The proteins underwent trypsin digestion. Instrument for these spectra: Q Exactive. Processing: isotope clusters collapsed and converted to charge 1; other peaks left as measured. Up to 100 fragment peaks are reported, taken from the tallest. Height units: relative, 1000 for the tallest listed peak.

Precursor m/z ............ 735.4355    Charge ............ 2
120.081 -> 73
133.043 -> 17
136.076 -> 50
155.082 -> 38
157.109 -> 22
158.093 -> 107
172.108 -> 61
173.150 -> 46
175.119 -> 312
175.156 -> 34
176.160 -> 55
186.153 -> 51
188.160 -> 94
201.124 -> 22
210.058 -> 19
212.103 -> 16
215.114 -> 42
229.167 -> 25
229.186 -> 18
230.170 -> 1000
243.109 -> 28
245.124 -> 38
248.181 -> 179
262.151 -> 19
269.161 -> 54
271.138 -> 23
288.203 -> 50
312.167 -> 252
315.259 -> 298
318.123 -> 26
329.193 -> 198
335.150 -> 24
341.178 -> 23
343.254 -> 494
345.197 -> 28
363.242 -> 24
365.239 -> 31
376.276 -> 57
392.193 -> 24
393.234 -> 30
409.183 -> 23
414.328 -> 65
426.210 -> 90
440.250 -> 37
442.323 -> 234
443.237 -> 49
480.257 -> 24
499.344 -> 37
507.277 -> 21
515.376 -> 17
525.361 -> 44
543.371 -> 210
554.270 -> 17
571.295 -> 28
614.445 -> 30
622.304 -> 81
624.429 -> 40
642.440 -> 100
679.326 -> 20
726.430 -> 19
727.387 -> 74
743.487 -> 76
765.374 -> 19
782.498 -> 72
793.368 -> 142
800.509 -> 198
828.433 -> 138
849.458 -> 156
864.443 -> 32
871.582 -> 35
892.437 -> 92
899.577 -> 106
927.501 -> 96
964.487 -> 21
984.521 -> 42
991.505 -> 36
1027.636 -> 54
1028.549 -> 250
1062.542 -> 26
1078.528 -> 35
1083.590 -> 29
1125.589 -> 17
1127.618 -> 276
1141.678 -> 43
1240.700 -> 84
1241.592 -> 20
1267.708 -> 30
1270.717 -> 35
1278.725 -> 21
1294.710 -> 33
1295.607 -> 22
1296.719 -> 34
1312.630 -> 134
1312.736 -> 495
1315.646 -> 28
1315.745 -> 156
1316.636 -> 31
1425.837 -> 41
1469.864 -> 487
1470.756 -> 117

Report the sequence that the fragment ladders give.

The 2+ precursor at m/z 735.4355 corresponds to a neutral mass of 1468.856 Da.

In the y series, reading runs from the C-terminus and begins at water plus a proton (19.018):
y1 175.119: +156.101 = R
y3 329.193: +154.074 = a gap that may be G + P (this step gives no order)
y4 443.237: +114.044 = N
y5 571.295: +128.058 = Q
y ion 727.387: +156.092 = a gap that may be R, or G + V (this step gives no order)
y ion 828.433: +101.046 = T
y ion 927.501: +99.068 = V
y ion 1028.549: +101.048 = T
y ion 1127.618: +99.069 = V
From the end of the y ladder to the whole peptide (MH+): 342.25 = L/I with the terminal +229.16

b series (read from the N-terminus; start 1.007, a proton):
b1 343.254: +342.247 = L/I with the terminal +229.16
b2 442.323: +99.069 = V
b3 543.371: +101.048 = T
b4 642.440: +99.069 = V
b5 743.487: +101.047 = T
b6 800.509: +57.022 = G
b7 899.577: +99.068 = V
b8 1027.636: +128.059 = Q
b9 1141.678: +114.042 = N
MH+ less water exceeds the last b ion by 310.18, corresponding to a stretch of undetermined residues

Reading, N- to C-terminus: [TMT6plex]-LVTVTGVQN{154.074}R (unresolved stretches are given as masses). Read L as L or I.

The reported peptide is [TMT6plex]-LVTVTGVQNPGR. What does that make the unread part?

PG accounts for the 154.074 gap (calc. 154.074).
Peptide mass: 1468.856 Da (calculated).

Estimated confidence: 0.99
Peak identities: 175.119 is y1 +R; 329.193 is y3 +PG; 443.237 is y4 +N; 571.295 is y5 +Q; 727.387 is y7 +GV; 828.433 is y8 +T; 927.501 is y9 +V; 1028.549 is y10 +T; 1127.618 is y11 +V; 343.254 is b1 +[TMT6plex]-L; 442.323 is b2 +V; 543.371 is b3 +T; 642.440 is b4 +V; 743.487 is b5 +T; 800.509 is b6 +G; 899.577 is b7 +V; 1027.636 is b8 +Q; 1141.678 is b9 +N; 157.109 is y1-H2O; 158.093 is y1-NH3; 215.114 is y2-NH3; 312.167 is y3-NH3; 426.210 is y4-NH3; 554.270 is y5-NH3; 525.361 is b3-H2O; 624.429 is b4-H2O; 782.498 is b6-H2O; 1278.725 is b11-NH3; 315.259 is a1; 414.328 is a2; 515.376 is a3; 614.445 is a4; 871.582 is a7; 726.430 is precursor-H2O^2; 1469.864 is precursor; 155.082 is internal PG; 201.124 is internal VT; 212.103 is internal NP; 243.109 is internal QN; 230.170 is intact tag